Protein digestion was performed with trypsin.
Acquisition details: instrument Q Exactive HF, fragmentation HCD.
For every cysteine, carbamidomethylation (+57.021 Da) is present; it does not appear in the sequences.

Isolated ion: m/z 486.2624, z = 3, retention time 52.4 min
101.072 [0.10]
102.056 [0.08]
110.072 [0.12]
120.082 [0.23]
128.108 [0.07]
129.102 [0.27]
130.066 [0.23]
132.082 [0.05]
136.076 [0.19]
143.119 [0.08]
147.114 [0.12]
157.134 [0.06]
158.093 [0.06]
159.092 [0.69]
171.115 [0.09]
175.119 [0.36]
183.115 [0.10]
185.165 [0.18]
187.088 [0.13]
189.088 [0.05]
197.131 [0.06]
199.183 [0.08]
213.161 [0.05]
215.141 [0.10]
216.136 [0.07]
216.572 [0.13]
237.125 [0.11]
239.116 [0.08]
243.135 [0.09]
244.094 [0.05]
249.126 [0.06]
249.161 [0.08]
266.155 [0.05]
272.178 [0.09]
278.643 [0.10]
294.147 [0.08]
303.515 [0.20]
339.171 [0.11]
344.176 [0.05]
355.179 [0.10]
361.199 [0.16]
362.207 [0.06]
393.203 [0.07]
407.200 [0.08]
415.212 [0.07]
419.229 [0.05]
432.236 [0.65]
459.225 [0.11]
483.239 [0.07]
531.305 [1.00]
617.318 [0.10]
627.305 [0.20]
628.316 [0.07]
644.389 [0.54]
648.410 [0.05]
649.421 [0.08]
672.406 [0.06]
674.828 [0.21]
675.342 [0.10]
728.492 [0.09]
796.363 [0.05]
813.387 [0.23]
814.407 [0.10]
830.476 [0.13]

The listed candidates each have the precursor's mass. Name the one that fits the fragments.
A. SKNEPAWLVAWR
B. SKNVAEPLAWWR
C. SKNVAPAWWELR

A, i.e. SKNEPAWLVAWR.

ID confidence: 98%
Peak identities:
| m/z | ion |
|---|---|
| 102.056 | imm E |
| 143.119 | VA-CO internal |
| 158.093 | y1-NH3 |
| 159.092 | imm W |
| 171.115 | VA internal |
| 175.119 | y1 |
| 185.165 | LV-CO internal |
| 213.161 | LV internal |
| 216.136 | b2 |
| 244.094 | NE internal |
| 266.155 | y4++ |
| 278.643 | b5++ |
| 344.176 | y2-NH3 |
| 355.179 | PAW internal |
| 361.199 | y2 |
| 407.200 | b7++ |
| 415.212 | y3-NH3 |
| 432.236 | y3 |
| 459.225 | b4 |
| 531.305 | y4 |
| 627.305 | b6 |
| 644.389 | y5 |
| 796.363 | b7-NH3 |
| 813.387 | b7 |
| 830.476 | y6 |